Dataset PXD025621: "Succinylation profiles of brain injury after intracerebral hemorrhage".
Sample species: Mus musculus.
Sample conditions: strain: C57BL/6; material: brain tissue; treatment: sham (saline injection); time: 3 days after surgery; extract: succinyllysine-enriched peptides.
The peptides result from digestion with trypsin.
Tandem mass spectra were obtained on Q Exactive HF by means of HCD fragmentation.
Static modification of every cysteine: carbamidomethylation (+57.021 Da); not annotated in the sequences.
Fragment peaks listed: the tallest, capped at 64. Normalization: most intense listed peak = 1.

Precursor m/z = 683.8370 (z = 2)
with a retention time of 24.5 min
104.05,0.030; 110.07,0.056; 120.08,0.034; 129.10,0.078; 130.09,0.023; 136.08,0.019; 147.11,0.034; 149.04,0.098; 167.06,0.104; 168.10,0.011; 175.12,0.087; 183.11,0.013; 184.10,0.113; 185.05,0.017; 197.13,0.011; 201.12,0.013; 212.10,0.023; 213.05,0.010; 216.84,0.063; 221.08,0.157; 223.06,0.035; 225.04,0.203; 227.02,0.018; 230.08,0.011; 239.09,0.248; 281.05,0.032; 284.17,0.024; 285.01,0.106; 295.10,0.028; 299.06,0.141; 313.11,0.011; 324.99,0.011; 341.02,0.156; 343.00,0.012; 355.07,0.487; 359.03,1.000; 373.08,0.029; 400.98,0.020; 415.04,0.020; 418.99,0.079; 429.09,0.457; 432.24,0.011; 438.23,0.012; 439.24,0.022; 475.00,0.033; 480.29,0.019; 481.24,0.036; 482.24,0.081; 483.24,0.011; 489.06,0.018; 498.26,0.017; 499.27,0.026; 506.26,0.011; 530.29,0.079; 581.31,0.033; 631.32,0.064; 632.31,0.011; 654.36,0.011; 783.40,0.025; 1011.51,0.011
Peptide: [Gln->pyro-Glu]-QIMK[Succinyl]EIQEHK
Posterior probability: 0.90
Lower-ranked matches: nothing close
Mods: cyclisation to pyroglutamate on the N-terminus and succinylation on K4
Calculated mass: 1365.6599 Da
From protein: Septin-7 (Septin7, O55131)
Protein positions: 209-218
Species: Mus musculus
Observed mass: 1365.659 Da
Residues the ladder does not order: Q1-M3, E5-E8
Ions assigned: imm(M) at 104.05 | imm(H) at 110.07 | y1-H2O+ at 129.10 | y1-NH3+ at 130.09 | y1+ at 147.11 | a2+ at 197.13 | y2+ at 284.17 | y7++ at 506.26 | y6+ at 783.40 | y7+ at 1011.51